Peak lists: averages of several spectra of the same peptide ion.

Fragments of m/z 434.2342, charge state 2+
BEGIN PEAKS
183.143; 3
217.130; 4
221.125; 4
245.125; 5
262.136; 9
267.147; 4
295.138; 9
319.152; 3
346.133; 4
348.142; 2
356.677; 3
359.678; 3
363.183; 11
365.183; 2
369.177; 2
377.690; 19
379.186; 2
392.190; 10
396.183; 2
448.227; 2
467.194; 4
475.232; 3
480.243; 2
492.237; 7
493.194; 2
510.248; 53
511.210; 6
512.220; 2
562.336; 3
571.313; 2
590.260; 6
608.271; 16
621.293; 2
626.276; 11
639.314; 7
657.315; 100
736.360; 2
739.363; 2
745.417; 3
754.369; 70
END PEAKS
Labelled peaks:
- 262.136: y2 +DK
- 363.183: y3 +T
- 510.248: y4 +F
- 657.315: y5 +F
- 754.369: y6 +P
- 377.690: y6++
- 492.237: y4-H2O
- 639.314: y5-H2O
- 736.360: y6-H2O
- 369.177: y6-NH3++
- 217.130: int(PF-CO)
- 245.125: int(PF)
- 267.147: int(FF-CO)
- 295.138: int(FF)
- 392.190: int(PFF)
- 396.183: int(FFT)
- 511.210: int(FFTD)
- 608.271: int(PFFTD)
- 512.220: int(FFTD) M+1
Possible identities:
- LPFFTDK: near certain, 99%
Modified residues: none
Elemental formula: C43H62N8O11
Intensity explained: 83%
Backbone bonds with an ion: 5 of 6
Order taken from the database: D6-K7

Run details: The origin of the sample is Zea mays. Ion dissociation was performed by CID.